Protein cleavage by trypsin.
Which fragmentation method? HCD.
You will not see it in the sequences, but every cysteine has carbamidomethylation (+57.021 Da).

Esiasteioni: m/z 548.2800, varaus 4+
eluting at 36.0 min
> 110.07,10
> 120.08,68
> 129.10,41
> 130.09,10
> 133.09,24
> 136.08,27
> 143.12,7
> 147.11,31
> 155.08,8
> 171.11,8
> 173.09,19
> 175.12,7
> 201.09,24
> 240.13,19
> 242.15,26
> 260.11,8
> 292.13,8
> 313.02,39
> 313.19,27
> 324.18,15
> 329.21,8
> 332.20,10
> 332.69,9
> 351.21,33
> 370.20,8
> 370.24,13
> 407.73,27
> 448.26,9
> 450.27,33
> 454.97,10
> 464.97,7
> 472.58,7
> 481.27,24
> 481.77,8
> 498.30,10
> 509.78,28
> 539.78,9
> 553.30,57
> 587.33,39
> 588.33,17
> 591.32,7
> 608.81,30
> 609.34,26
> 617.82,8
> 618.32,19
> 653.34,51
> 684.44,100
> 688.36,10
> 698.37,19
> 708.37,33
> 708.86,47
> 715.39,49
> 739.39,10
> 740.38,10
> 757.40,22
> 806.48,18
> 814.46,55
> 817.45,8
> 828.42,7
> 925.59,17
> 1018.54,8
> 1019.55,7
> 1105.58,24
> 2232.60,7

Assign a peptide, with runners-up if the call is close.
QKLQQMQAESGFVQHVGFK (90%)

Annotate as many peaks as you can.
110.07 is immonium H, 120.08 is immonium F, 129.10 is y1-18, 130.09 is y1-17, 147.11 is y1, 173.09 is internal AE-28, 201.09 is internal AE, 240.13 is b2-17, 242.15 is internal LQ, 260.11 is internal QM, 292.13 is internal SGF, 351.21 is y3, 370.20 is b6-18^2+, 370.24 is b3, 407.73 is y7^2+, 450.27 is y4, 481.27 is y8^2+, 498.30 is b4, 509.78 is y9^2+, 553.30 is y10^2+, 587.33 is y5, 608.81 is y11-18^2+, 609.34 is b5-17, 617.82 is y11^2+, 653.34 is y12^2+, 698.37 is y6-17, 708.37 is y13-18^2+, 708.86 is y13-17^2+, 715.39 is y6, 739.39 is b6-18, 740.38 is b6-17, 757.40 is b6, 814.46 is y7, 1018.54 is y9, 1105.58 is y10

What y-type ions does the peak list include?
y1, y3, y4, y5, y6, y7, y8, y9, y10, y11 and y12.

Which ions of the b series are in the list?
b3, b4 and b6.